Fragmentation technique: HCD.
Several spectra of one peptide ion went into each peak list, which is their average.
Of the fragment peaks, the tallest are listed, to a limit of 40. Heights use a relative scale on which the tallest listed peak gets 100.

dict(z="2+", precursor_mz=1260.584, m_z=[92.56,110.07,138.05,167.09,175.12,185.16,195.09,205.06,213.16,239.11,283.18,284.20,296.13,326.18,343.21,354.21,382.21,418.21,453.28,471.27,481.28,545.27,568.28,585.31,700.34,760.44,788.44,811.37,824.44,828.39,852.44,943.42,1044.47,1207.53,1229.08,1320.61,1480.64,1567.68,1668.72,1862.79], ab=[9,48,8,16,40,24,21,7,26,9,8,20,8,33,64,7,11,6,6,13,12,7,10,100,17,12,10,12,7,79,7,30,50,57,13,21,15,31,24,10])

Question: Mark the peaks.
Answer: 175.12 (y1), 343.21 (y3), 471.27 (y4), 585.31 (y5), 700.34 (y6), 828.39 (y7), 943.42 (y8), 1044.47 (y9), 1207.53 (y10), 1320.61 (y11), 1480.64 (y12), 1567.68 (y13), 1668.72 (y14), 213.16 (b2), 284.20 (b3), 545.27 (b6), 852.44 (b9), 326.18 (y3-NH3), 568.28 (y5-NH3), 811.37 (y7-NH3), 481.28 (b6-CH4SO), 788.44 (b9-CH4SO), 185.16 (a2), 824.44 (a9), 167.09 (GH-CO internal), 195.09 (GH internal), 205.06 (M(ox)G internal), 239.11 (HT internal), 296.13 (GHT internal), 110.07 (imm(H))

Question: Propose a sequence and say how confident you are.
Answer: {"LVAM(ox)GGIGHTSC(cam)LYTDQDNQPAR": 0.99}